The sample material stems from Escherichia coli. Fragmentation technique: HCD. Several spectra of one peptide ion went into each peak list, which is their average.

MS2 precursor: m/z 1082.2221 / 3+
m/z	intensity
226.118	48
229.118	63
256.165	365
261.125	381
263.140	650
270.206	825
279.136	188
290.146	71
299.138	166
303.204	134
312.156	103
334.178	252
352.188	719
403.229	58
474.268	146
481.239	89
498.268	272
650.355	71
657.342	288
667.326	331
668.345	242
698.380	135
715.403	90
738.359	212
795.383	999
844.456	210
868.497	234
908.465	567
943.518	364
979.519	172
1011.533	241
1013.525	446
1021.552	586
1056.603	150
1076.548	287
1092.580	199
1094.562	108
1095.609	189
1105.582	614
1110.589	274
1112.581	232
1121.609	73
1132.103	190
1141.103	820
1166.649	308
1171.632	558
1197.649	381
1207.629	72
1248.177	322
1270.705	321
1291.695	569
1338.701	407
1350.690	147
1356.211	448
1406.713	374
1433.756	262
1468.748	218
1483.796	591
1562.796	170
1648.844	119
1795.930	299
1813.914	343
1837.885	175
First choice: LGNNVSIGANAVIESGVELGDN[Deamidated]VIIGAGC[Carbamidomethyl]FVGK, 0.80 or LGNNVSIGAN[Deamidated]AVIESGVELGDNVIIGAGC[Carbamidomethyl]FVGK, 0.05
The peaks do not settle the modification site.
Matched peaks (top candidate): 303.204 -> y3, 481.239 -> b5-17, 498.268 -> b5, 667.326 -> y6, 698.380 -> b7, 738.359 -> y7, 795.383 -> y8, 908.465 -> y9, 1011.533 -> b11, 1021.552 -> y10, 1076.548 -> precursor-17^3, 1092.580 -> b12-18, 1110.589 -> b12, 1350.690 -> y13